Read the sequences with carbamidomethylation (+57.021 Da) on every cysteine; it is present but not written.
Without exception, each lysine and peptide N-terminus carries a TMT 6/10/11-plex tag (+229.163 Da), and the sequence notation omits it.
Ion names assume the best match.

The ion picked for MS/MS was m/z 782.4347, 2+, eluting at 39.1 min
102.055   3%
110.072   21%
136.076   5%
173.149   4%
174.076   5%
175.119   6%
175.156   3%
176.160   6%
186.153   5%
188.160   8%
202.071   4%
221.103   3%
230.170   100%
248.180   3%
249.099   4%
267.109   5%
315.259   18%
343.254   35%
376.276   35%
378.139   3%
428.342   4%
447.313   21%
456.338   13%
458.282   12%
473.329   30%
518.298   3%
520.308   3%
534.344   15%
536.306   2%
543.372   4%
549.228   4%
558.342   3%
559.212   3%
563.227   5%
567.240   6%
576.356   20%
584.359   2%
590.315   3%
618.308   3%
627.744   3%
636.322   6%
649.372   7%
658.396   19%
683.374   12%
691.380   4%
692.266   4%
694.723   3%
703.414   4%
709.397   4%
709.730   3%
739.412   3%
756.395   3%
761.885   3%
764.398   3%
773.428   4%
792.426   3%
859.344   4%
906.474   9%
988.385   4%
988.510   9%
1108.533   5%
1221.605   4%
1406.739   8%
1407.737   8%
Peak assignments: 376.276 -> y(1) +K; 447.313 -> y(2) +A; 576.356 -> y(3) +E; 691.380 -> y(4) +D; 792.426 -> y(5) +T; 906.474 -> y(6) +N; 1108.533 -> y(8) +SD; 1221.605 -> y(9) +L; 343.254 -> b(1) +L; 456.338 -> b(2) +L; 543.372 -> b(3) +S; 658.396 -> b(4) +D; 988.510 -> b(7) +NTD; 558.342 -> y(3)-H2O; 315.259 -> a(1); 428.342 -> a(2); 773.428 -> precursor-H2O²⁺; 102.055 -> imm E; 230.170 -> whole tag
Sequences that fit:
1) LLSDNTDEAK (secure)
Monoisotopic mass: 1562.8557 Da | Share of listed intensity explained: 55% | Bond coverage: 9 of 9 | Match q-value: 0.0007 | Residues the ladder does not order: none

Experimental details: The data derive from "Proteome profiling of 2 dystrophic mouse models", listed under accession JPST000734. Sample: Mus musculus. The sample: strain: C57BL/6 background; material: tibialis anterior muscle; health: mixed: healthy and Duchenne muscular dystrophy models; time: 16 weeks of age; multiplexed genotypes: wild type, mdx, mdx52 (3 mice each); fraction: IEF fraction 20. Proteins were subjected to digestion with trypsin. The fragmentation method was HCD, and the measurements were made on Q Exactive.